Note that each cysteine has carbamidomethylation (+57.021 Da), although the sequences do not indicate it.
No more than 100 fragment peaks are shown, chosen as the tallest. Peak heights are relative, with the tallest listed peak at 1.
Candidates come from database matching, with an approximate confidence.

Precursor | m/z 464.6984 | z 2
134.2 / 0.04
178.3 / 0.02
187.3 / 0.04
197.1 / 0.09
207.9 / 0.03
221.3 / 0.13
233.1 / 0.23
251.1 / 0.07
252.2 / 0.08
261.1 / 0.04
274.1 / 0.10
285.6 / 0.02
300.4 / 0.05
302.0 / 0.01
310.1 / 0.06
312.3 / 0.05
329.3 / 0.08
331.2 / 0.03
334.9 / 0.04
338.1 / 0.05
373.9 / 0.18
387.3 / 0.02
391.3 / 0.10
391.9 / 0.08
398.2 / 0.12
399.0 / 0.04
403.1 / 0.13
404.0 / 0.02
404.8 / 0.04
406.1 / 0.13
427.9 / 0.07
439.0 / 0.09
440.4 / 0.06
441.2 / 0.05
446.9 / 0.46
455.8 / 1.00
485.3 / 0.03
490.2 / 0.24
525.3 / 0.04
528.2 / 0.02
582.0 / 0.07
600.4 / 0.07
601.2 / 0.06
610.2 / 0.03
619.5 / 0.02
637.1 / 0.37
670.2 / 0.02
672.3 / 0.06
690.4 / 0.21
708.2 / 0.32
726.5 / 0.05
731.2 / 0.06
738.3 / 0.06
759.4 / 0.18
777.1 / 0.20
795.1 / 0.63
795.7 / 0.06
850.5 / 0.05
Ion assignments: {"274.1": "b3", "403.1": "b4", "404.0": "b4 13C", "439.0": "y4", "455.8": "prec-H2O++", "490.2": "b5", "637.1": "b6", "708.2": "b7", "738.3": "y7-H2O", "777.1": "b8-H2O", "795.1": "b8"}
Top candidate: TATESFASD
Confidence: 98%
Intensity explained: 47% | Backbone bonds with an ion: 6 of 8 | Protein match: Pyruvate kinase PKM (PKM, P14618) | Residues: 93-101 | Organism: Homo sapiens | Measured neutral mass: 927.382 Da | Specificity: one end was not made by the enzyme

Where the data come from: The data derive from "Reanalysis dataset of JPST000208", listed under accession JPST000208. Source species: Homo sapiens. Recorded for this sample: material: cultured cells; health: colorectal cancer; mixed cell lines: SW480 (non-metastatic) and SW620 (metastatic). Proteins were digested with trypsin. The spectra were recorded on LTQ Orbitrap Velos. MS2 resolution: low (0.5 m/z tolerance).